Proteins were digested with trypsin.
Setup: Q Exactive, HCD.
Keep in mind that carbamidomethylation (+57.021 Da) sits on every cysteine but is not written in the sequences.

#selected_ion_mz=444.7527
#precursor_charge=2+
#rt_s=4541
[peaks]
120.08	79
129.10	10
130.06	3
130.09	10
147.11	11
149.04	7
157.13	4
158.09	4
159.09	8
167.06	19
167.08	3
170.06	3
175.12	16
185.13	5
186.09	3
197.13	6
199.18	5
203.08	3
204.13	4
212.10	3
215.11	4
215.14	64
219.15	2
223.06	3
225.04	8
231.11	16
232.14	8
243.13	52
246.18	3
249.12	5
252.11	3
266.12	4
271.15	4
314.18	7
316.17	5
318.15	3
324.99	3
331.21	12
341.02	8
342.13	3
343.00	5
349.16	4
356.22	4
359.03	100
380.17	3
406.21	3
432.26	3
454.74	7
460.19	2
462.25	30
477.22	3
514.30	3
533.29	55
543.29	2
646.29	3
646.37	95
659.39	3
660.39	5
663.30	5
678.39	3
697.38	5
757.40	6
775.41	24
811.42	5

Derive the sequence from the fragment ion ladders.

The precursor ion (m/z 444.7527, charge 2+) has a neutral mass of 887.491 Da.

y-ion series, C-terminus onward, starting at 19.018 (water plus a proton):
y1 175.12: +156.10 = R
y2 232.14: +57.02 = G
y3 331.21: +99.07 = V
y4 462.25: +131.04 = M
y5 533.29: +71.04 = A
y6 646.37: +113.08 = L/I
y7 775.41: +129.04 = E
Between the last y ion and the whole peptide (MH+): 113.09 = L/I

b ladder from the N-terminus, baseline proton = 1.007:
b2 243.13: +242.12 = perhaps E + L/I, or K + N (order unknown)
b3 356.22: +113.09 = L/I

LELAMVGR, calculated mass 887.490 Da, is the peptide that was matched. Caveat: nothing in these steps tells L from I.

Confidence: 99%
Peak identities:
y1	175.12
y2	232.14
y3	331.21
y4	462.25
y5	533.29
y6	646.37
y7	775.41
b2	243.13
b3	356.22
y1-17	158.09
y2-17	215.11
y3-17	314.18
y7-18	757.40
a2	215.14
int LA-28	157.13
int LA	185.13
int AM	203.08
int LAM	316.17